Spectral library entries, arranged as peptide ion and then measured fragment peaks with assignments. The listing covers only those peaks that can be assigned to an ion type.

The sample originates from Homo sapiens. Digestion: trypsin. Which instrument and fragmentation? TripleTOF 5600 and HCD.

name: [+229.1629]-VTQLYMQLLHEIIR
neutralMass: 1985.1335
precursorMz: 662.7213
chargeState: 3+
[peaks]
110.07 40 (Imm-H)
136.08 95 (Imm-Y)
158.09 10 (y1-NH3)
175.12 50 (y1)
199.18 7 (LL-CO internal)
227.18 5 (LL internal)
230.12 5 (TQ internal)
230.17 100 (cleaved tag)
239.11 5 (HE-CO internal)
242.15 5 (QL internal)
249.10 5 (HE-H2O internal)
251.15 9 (LH internal)
260.11 7 (MQ internal)
267.11 18 (HE internal)
271.18 10 (y2-NH3)
288.20 8 (y2)
301.24 8 (a1)
329.24 20 (b1)
334.20 12 (y5^2)
362.18 8 (LHE-H2O internal)
364.24 7 (LLH internal)
380.19 24 (LHE internal)
401.29 16 (y3)
412.28 7 (b2-H2O)
423.17 4 (YMQ internal)
430.29 21 (b2)
540.34 7 (b3-H2O)
558.35 100 (b3)
643.44 16 (a4)
667.39 35 (y5)
671.43 88 (b4)
780.47 29 (y6)
806.50 10 (a5)
834.49 57 (b5)
893.56 17 (y7)
965.54 18 (b6)
1004.59 10 (y8-NH3)
1021.62 19 (y8)
1093.59 13 (b7)
END
Match confidence: 99%

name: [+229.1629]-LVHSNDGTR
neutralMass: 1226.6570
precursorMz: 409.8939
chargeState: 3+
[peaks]
110.07 100 (Imm-H)
112.09 4 (Imm-R-NH3)
158.09 10 (y1-NH3)
175.12 26 (y1)
230.08 4 (ND internal)
230.17 44 (cleaved tag)
315.26 16 (a1)
333.19 24 (y3)
343.25 54 (b1)
414.33 10 (a2)
442.32 41 (b2)
562.26 5 (y5)
649.29 8 (y6)
END
Match confidence: 99%

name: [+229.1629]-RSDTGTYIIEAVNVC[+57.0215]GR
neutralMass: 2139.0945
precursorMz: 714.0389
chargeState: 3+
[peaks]
112.09 5 (Imm-R-NH3)
133.04 4 (Imm-C(cam))
136.08 45 (Imm-Y)
158.09 8 (y1-NH3)
175.12 27 (y1)
230.17 100 (cleaved tag)
285.16 8 (AVN internal)
294.67 21 (b3^2)
314.17 5 (IEA internal)
345.20 10 (b4^2)
375.15 11 (y3-NH3)
386.27 6 (b1)
392.17 9 (y3)
415.22 7 (b6-H2O^2)
424.23 13 (b6^2)
491.25 7 (y4)
505.76 24 (b7^2)
562.31 9 (b8^2)
571.31 7 (b3-NH3)
588.25 6 (y5-NH3)
588.34 7 (b3)
605.29 13 (y5)
618.84 3 (b9^2)
683.37 5 (b10^2)
704.36 10 (y6)
729.38 4 (b5-NH3)
775.40 22 (y7)
819.45 9 (a6)
829.44 9 (b6-H2O)
830.44 8 (b6-NH3)
847.45 12 (b6)
886.43 6 (y8-H2O)
904.44 23 (y8)
982.52 31 (a7)
992.52 5 (b7-H2O)
993.50 4 (b7-NH3)
1010.52 17 (b7)
1017.52 18 (y9)
1095.60 14 (a8)
1123.59 7 (b8)
1130.61 5 (y10)
END
Match confidence: 99%

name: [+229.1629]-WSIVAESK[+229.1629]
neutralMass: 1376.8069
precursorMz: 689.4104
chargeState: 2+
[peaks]
159.09 3 (Imm-W)
230.17 100 (cleaved tag)
376.28 22 (y1)
388.25 7 (a1)
416.25 9 (b1)
463.31 12 (y2)
475.29 3 (a2)
485.27 3 (b2-H2O)
503.28 19 (b2)
588.37 6 (a3)
592.35 5 (y3)
598.35 3 (b3-H2O)
616.37 11 (b3)
663.39 8 (y4)
715.44 7 (b4)
744.44 2 (y5-H2O)
762.45 5 (y5)
786.47 6 (b5)
875.54 2 (y6)
915.51 4 (b6)
962.56 4 (y7)
END
Match confidence: 99%

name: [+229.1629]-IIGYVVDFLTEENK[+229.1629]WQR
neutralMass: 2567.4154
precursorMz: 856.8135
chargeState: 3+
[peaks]
120.08 30 (Imm-F)
136.08 27 (Imm-Y)
158.09 2 (y1-NH3)
159.09 5 (Imm-W)
171.15 2 (VV-CO internal)
175.12 14 (y1)
193.10 6 (GY-CO internal)
197.13 2 (LT-H2O internal)
199.14 2 (VV internal)
215.10 2 (VD internal)
215.14 3 (LT internal)
221.09 4 (GY internal)
230.17 100 (cleaved tag)
235.11 4 (DF-CO internal)
235.14 4 (YV-CO internal)
263.10 2 (DF internal)
263.14 2 (YV internal)
303.18 2 (y2)
314.17 3 (VVD internal)
315.26 28 (a1)
320.16 5 (GYV internal)
334.18 7 (IGY internal)
343.26 35 (b1)
376.19 2 (DFL internal)
428.34 4 (a2)
433.24 2 (IGYV internal)
456.34 15 (b2)
472.31 2 (NK[+229.1629] internal)
480.78 2 (y5^2)
489.26 4 (y3)
513.36 28 (b3)
545.30 2 (y6^2)
648.43 14 (a4)
676.42 34 (b4)
775.49 19 (b5)
790.43 2 (y10^2)
874.56 4 (b6)
943.53 3 (y5-NH3)
960.56 5 (y5)
989.58 16 (b7)
1072.58 3 (y6-NH3)
1089.60 4 (y6)
1136.64 3 (b8)
1201.62 2 (y7-NH3)
1218.65 3 (y7)
1319.69 6 (y8)
1432.77 4 (y9)
1579.84 3 (y10)
1580.84 3 (y10 13C)
1694.88 2 (y11)
END
Match confidence: 99%